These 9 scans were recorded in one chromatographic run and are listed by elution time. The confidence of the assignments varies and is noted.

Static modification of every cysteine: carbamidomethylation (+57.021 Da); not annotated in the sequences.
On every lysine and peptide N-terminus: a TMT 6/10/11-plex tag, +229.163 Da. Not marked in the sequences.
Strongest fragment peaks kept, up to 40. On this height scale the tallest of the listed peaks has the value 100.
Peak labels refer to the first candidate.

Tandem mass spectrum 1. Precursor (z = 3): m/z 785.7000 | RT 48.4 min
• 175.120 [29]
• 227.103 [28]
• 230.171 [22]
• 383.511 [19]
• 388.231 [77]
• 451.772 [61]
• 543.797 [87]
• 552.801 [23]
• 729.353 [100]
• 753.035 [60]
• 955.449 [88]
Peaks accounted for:
175.120 y1+
388.231 y3+
729.353 y6+
955.449 y8+
451.772 b4++
552.801 b6++
543.797 b6-H2O++
753.035 precursor-H3PO4+++
227.103 internal EP
230.171 tag ion
Proposed peptide: KAEDSDS[+79.9663]EPEPEDNVR
How sure: 0.50
Runners-up: KAEDS[+79.9663]DSEPEPEDNVR (prob. 0.40)
The doubt is over which residue is modified.
Measured neutral mass: 2354.078 Da

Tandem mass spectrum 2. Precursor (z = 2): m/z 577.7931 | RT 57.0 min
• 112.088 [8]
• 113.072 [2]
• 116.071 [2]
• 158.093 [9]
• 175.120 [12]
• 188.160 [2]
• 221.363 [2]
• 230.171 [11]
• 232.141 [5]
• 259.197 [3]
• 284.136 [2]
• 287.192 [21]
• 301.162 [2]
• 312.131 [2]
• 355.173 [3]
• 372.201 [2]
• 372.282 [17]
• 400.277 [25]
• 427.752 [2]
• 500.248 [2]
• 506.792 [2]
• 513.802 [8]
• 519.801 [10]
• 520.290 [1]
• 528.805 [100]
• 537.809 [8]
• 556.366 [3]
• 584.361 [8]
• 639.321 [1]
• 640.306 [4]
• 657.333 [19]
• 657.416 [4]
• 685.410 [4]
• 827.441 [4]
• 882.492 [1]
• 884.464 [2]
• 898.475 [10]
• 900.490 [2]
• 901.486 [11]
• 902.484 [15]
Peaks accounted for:
175.120 y1+
232.141 y2+
287.192 b1+
400.277 b2+
584.361 b4+
685.410 b5+
158.093 y1-NH3+
301.162 y3-H3PO4+
372.201 y4-H3PO4+
657.333 y7-H3PO4+
882.492 b8-H3PO4+
259.197 a1+
372.282 a2+
556.366 a4+
657.416 a5+
528.805 precursor-H3PO4++
112.088 Imm-R-NH3
230.171 tag ion
Proposed peptide: GLPSTAS[+79.9663]GR
How sure: 0.99
Calculated monoisotopic mass: 1153.5695 Da
Matched intensity: 73%
Cleavages seen: 6 of 8
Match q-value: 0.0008
Measured neutral mass: 1153.572 Da

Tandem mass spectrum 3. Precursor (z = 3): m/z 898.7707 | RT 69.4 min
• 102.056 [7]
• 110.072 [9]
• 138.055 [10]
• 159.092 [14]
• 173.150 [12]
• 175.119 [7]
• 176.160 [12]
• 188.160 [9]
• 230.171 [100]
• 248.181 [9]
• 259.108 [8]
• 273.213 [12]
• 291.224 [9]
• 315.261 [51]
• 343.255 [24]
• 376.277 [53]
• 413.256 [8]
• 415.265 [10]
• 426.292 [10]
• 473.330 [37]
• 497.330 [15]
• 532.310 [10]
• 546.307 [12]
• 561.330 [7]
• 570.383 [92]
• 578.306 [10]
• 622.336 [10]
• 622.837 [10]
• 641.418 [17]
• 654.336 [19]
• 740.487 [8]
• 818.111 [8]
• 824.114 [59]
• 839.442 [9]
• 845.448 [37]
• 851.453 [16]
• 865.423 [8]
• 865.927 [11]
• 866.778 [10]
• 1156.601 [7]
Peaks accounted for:
376.277 y1+
473.330 y2+
570.383 y3+
641.418 y4+
740.487 y5+
343.255 b1+
561.330 b3+
578.306 b8++
426.292 b2-CH4SO+
497.330 b3-CH4SO+
315.261 a1+
102.056 Imm-E
230.171 tag ion
Proposed peptide: IM[+15.9949]APPERDM[+15.9949]S[+79.9663]PSEGDVAPPK
How sure: 0.70
Runners-up: IM[+15.9949]APPERDM[+15.9949]SPS[+79.9663]EGDVAPPK (prob. 0.20)
The doubt is over which residue is modified.
Measured neutral mass: 2693.290 Da

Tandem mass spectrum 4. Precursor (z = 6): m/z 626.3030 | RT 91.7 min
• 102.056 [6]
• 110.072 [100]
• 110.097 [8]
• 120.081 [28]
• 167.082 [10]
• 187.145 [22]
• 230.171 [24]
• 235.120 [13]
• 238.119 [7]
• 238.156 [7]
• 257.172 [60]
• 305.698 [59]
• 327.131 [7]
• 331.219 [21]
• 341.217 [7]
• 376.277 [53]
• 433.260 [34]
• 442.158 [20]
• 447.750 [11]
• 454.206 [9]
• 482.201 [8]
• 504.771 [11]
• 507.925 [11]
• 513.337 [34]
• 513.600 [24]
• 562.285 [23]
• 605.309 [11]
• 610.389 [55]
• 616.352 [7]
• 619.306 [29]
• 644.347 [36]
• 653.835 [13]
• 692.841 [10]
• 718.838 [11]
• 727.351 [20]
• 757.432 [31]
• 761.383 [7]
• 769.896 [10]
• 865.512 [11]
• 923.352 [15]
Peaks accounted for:
376.277 y1+
513.337 y2+
257.172 y2++
610.389 y3+
305.698 y3++
341.217 y4++
865.512 y6+
433.260 y6++
605.309 y9++
653.835 y10++
331.219 b1+
644.347 b4+
757.432 b5+
447.750 b6++
504.771 b7++
562.285 b8++
619.306 b9++
692.841 b10++
727.351 b11-H3PO4++
616.352 a4+
235.120 internal HP
327.131 internal PND
442.158 internal PNDD
102.056 Imm-E
110.072 Imm-H
120.081 Imm-F
230.171 tag ion
Proposed peptide: TPSELHNDNFS[+79.9663]LSTIAEGSHPNDDPSAPHK
How sure: 0.80
Runners-up: TPSELHNDNFSLS[+79.9663]TIAEGSHPNDDPSAPHK (prob. 0.05); TPSELHNDNFSLSTIAEGS[+79.9663]HPNDDPSAPHK (prob. 0.05); TPSELHNDNFSLST[+79.9663]IAEGSHPNDDPSAPHK (prob. 0.05)
The doubt is over which residue is modified.
Measured neutral mass: 3751.774 Da

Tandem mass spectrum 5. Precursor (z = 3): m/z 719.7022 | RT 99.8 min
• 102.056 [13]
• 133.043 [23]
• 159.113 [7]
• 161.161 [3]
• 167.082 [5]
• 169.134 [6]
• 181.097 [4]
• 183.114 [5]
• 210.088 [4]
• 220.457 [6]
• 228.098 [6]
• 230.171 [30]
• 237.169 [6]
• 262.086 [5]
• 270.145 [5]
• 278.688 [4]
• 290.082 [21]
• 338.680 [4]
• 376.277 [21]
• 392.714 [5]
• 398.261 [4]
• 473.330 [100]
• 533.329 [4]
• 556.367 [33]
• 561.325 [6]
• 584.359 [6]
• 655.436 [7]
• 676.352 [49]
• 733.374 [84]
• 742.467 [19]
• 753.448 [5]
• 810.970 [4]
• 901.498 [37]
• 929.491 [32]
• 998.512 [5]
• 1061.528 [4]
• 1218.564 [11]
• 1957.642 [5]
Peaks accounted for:
376.277 y1+
473.330 y2+
237.169 y2++
676.352 b4+
133.043 Imm-C(cam)
230.171 tag ion
Proposed peptide: DSFPLT[+79.9663]VQPCVMPK
How sure: 0.60
Measured neutral mass: 2156.085 Da

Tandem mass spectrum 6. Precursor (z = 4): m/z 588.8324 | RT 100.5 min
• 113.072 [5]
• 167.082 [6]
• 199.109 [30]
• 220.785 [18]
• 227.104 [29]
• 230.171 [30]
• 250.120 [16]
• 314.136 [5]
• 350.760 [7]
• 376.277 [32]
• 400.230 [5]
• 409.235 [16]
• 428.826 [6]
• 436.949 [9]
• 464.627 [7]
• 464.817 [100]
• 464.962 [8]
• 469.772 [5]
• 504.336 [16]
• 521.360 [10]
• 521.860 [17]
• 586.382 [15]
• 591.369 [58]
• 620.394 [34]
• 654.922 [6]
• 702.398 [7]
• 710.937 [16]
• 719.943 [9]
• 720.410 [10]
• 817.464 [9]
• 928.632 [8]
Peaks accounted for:
376.277 y1+
504.336 y2+
591.369 y3+
720.410 y4+
817.464 y5+
409.235 y5++
350.760 b2++
928.632 b4+
464.817 b4++
521.360 b5++
702.398 y4-H2O+
400.230 y5-H2O++
620.394 b7-H3PO4++
199.109 internal PT
227.104 internal PE
314.136 internal PES
230.171 tag ion
Proposed peptide: KLIDLES[+79.9663]PTPESQK
How sure: 0.95
Runners-up: KLIDLESPT[+79.9663]PESQK (prob. 0.05)
The doubt is over which residue is modified.
Calculated monoisotopic mass: 2351.2958 Da
Matched intensity: 74%
Cleavages seen: 8 of 13
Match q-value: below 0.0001
Measured neutral mass: 2351.300 Da

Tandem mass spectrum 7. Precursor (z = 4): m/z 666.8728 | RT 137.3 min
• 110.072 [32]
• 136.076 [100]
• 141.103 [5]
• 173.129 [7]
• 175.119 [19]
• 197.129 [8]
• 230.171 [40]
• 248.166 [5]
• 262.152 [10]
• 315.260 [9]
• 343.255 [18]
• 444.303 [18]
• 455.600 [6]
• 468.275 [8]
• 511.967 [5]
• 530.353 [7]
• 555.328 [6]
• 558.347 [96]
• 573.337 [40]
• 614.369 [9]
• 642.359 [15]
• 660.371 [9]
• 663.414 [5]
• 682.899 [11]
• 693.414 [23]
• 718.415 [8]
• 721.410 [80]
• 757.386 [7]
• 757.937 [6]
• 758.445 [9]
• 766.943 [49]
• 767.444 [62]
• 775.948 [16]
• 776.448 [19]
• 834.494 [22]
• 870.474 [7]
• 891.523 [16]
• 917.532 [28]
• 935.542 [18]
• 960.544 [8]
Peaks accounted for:
175.119 y1+
262.152 y2+
573.337 y5+
343.255 b1+
444.303 b2+
558.347 b3+
721.410 b4+
834.494 b5+
935.542 b6+
555.328 y5-H2O+
642.359 y6-H3PO4+
757.386 y7-H3PO4+
870.474 y8-H3PO4+
614.369 y9-H3PO4++
682.899 y10-H3PO4++
718.415 y11-H3PO4++
766.943 y12-H3PO4++
917.532 b6-H2O+
315.260 a1+
530.353 a3+
693.414 a4+
197.129 internal VP
663.414 internal PAHK
891.523 internal PAHKLD
110.072 Imm-H
136.076 Imm-Y
230.171 tag ion
767.444 y12-H3PO4++ isotope
Proposed peptide: ITNYLTVPAHKLDS[+79.9663]PTLSR
How sure: 0.99
Calculated monoisotopic mass: 2663.4453 Da
Matched intensity: 88%
Cleavages seen: 9 of 18
Measured neutral mass: 2663.462 Da

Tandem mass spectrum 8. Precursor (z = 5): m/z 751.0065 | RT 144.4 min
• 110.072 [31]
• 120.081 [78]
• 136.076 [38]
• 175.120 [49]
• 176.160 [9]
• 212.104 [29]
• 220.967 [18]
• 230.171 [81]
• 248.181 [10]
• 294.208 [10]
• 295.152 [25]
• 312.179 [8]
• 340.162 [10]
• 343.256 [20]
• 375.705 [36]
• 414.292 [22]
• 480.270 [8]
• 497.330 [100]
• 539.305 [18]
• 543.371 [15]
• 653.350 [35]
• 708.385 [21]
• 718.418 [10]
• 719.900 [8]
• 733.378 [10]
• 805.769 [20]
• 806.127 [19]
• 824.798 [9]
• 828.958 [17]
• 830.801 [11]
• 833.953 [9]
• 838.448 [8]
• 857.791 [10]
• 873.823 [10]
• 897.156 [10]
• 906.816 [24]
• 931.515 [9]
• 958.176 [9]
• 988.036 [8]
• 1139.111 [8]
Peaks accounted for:
175.120 y1+
312.179 y2+
539.305 y4+
653.350 y5+
375.705 y6++
343.256 b1+
414.292 b2+
295.152 y2-NH3+
733.378 y6-NH3+
497.330 b3-H3PO4+
838.448 b6-H3PO4+
719.900 b9-H3PO4++
833.953 b11-H3PO4++
212.104 internal PN
340.162 internal PNQ
110.072 Imm-H
120.081 Imm-F
136.076 Imm-Y
230.171 tag ion
Proposed peptide: LAT[+79.9663]PEDKQDIDKQYVGFATLPNQVHR
How sure: 0.90
Calculated monoisotopic mass: 3749.9751 Da
Matched intensity: 70%
Cleavages seen: 7 of 25
Measured neutral mass: 3749.996 Da

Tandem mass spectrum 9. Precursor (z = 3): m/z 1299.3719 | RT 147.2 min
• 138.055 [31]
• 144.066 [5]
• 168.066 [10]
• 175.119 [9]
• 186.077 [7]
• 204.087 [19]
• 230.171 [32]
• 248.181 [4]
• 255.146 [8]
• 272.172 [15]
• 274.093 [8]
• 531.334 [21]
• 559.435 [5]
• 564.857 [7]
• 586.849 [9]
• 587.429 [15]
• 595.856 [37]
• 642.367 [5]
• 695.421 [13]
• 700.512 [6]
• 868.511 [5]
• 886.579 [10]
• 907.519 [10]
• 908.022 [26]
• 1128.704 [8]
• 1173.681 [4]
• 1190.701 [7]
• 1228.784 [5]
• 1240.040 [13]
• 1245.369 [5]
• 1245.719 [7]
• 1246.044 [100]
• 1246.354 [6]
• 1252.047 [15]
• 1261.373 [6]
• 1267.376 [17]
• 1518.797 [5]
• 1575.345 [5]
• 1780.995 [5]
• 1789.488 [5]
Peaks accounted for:
175.119 y1+
272.172 y2+
695.421 y6+
531.334 y9++
1190.701 y10+
595.856 y10++
907.519 y16++
587.429 b1+
700.512 b2+
886.579 b4+
1128.704 b6+
564.857 b6++
255.146 y2-NH3+
1173.681 y10-NH3+
586.849 y10-H2O++
559.435 a1+
230.171 tag ion
Proposed peptide: KIGELEVGQM[+15.9949]ENIS[+79.9663]PGQIIDEPIRPVNIPR
How sure: 0.90
Calculated monoisotopic mass: 3895.0684 Da
Matched intensity: 41%
Cleavages seen: 10 of 29
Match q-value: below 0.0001
Measured neutral mass: 3895.094 Da

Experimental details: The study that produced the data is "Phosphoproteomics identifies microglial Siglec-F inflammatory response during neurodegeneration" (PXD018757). Taxon: Mus musculus. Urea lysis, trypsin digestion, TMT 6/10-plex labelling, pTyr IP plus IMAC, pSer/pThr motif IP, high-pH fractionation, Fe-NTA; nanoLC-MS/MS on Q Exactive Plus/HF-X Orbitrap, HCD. Conditions of this sample: method: TMT labelled, phosphopeptide enrichment, LC-MS/MS. The digestion used trypsin. Acquired with HCD fragmentation.